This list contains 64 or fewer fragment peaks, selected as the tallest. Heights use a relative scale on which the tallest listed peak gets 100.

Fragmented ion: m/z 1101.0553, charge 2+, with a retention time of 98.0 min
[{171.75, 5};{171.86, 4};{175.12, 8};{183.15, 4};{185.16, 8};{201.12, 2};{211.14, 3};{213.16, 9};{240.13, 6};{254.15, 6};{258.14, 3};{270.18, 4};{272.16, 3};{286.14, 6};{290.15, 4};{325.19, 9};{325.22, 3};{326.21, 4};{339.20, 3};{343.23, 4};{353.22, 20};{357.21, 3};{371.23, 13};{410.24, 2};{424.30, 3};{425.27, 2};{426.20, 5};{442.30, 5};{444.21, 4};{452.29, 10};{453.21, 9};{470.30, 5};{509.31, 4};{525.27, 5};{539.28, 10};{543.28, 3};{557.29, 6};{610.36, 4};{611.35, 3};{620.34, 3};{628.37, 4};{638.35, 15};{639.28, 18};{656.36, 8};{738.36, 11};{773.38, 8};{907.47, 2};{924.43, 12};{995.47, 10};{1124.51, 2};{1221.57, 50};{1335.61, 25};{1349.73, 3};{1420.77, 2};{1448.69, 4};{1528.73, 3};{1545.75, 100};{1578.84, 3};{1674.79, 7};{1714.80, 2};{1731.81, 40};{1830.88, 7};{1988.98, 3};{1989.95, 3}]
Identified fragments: y1 +R at 175.12; y2 +D at 290.15; y3 +Y at 453.21; y5 +VW at 738.36; y6 +W at 924.43; y7 +A at 995.47; y8 +E at 1124.51; y9 +P at 1221.57; y10 +N at 1335.61; y11 +I at 1448.69; y12 +P at 1545.75; y12^2 at 773.38; y13 +E at 1674.79; y14 +G at 1731.81; y15 +V at 1830.88; b2 +VL at 213.16; b3 +G at 270.18; b4 +T at 371.23; b5 +V at 470.30; b7 +GE at 656.36; y12-NH3 at 1528.73; y14-NH3 at 1714.80; b4-H2O at 353.22; b5-H2O at 452.29; b6-H2O at 509.31; b7-H2O at 638.35; a2 at 185.16; a4 at 343.23; a5 at 442.30; a7 at 628.37; internal-PI-CO at 183.15; internal-TV at 201.12; internal-PI at 211.14; internal-GTV-H2O at 240.13; internal-LGT-H2O at 254.15; internal-GTV at 258.14; internal-LGT at 272.16; internal-VGE at 286.14; internal-PIN at 325.19
Ranked matches:
  VLGTVGEPINPEAWVWYDR	99%
Mods: none
Theoretical neutral mass: 2200.0953 Da
Error: +0.3 ppm
Intensity explained: 81%
Backbone bonds with an ion: 16 of 18
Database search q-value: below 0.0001
Protein's organism: Paracoccus denitrificans
Neutral mass: 2200.096 Da
Order not shown by the fragments: V1-L2, V15-W16

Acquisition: Sample organism: Paracoccus denitrificans SD1. Experimental condition: material: cells. Proteins were proteolysed with trypsin. MS instrument: Orbitrap Exploris 480 | fragmentation: HCD.